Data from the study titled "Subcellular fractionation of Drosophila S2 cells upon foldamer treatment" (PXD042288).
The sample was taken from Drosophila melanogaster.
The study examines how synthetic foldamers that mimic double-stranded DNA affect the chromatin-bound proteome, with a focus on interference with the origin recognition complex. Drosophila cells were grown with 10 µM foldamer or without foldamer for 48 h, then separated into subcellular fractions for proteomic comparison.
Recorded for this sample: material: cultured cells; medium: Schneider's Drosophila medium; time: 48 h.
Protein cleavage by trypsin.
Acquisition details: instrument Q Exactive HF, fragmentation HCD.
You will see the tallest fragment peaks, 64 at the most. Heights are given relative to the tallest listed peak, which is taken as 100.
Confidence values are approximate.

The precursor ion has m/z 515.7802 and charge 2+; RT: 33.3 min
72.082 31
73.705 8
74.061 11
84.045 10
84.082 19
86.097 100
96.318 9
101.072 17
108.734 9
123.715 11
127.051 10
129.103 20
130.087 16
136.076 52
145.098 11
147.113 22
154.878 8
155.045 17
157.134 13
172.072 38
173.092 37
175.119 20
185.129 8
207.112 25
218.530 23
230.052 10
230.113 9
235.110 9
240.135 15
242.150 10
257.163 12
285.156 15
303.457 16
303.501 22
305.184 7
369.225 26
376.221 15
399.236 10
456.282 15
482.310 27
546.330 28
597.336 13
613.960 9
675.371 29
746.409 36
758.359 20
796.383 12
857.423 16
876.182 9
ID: GNIAEAVAASK (very strong, 99%)
PTMs: none
Precursor mass error: +0.4 ppm
Share of listed intensity explained: 47%
Cleavages seen: 7 of 10
Stretches of unproven order: G1-N2, A6-V7, A9-S10
Ion assignments:
- y1+, 147.113
- y3+, 305.184
- y4+, 376.221
- y6+, 546.330
- y7+, 675.371
- y8+, 746.409
- b2+, 172.072
- b3+, 285.156
- y1-H2O+, 129.103
- y1-NH3+, 130.087
- b2-NH3+, 155.045
- a3+, 257.163
- internal-AAS, 230.113
- internal-AVA, 242.150
- imm V, 72.082
- imm E-H2O, 84.045
- imm K-NH3, 84.082
- imm L/I, 86.097